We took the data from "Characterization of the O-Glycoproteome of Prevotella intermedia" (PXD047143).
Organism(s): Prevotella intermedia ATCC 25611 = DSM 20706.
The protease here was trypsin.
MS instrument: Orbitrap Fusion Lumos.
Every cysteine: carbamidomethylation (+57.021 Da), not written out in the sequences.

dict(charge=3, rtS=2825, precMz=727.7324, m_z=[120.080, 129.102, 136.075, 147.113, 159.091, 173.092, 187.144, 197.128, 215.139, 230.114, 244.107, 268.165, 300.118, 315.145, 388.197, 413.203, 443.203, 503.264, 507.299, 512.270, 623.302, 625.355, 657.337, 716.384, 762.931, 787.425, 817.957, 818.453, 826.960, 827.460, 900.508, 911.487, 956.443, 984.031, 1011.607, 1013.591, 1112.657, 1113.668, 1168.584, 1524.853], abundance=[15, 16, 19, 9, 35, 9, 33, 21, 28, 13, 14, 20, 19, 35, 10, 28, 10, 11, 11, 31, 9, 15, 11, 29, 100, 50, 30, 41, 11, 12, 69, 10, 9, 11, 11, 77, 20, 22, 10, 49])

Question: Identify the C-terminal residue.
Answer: Lysine (K).

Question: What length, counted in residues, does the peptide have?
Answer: 21 residues in total.

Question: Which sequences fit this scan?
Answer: ITAGWQPSDLVIIAGRPAMGK (near certain, 99%)

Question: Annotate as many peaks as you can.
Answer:
- y15++, 762.93
- y10, 1013.59
- y9, 900.51
- y8, 787.43
- y15, 1524.85
- y16-NH3++, 818.45
- W immonium, 159.09
- internal WQ, 315.15
- a2, 187.14
- internal PSDLV, 512.27
- y16-H2O++, 817.96
- y7, 716.38
- b2, 215.14
- internal PSDL, 413.20
- y11 M+1, 1113.67
- b2-H2O, 197.13
- y11, 1112.66
- b3-H2O, 268.17
- internal PSD, 300.12
- y1-H2O, 129.10
- internal PSDLVI, 625.36
- internal GW, 244.11
- internal TAG, 230.11
- y16++ M+1, 827.46
- y10++, 507.30
- y19++, 984.03
- b6, 657.34
- y16++, 826.96
- y5, 503.26
- internal AGWQ, 443.20
- y17-NH3++, 911.49
- internal TA, 173.09
- b9, 956.44
- y1, 147.11

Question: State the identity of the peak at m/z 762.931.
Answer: It is y15++ at m/z 762.931: the last 15 residues (PSDLVIIAGRPAMGK), charge 2+.

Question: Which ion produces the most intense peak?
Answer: The signal at m/z 762.931 corresponds to y15++, namely the last 15 residues (PSDLVIIAGRPAMGK), charge 2+.

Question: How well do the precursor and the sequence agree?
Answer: Against the calculated m/z of 727.7331, the error is -1.0 ppm.

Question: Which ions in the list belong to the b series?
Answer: b2, b6 and b9.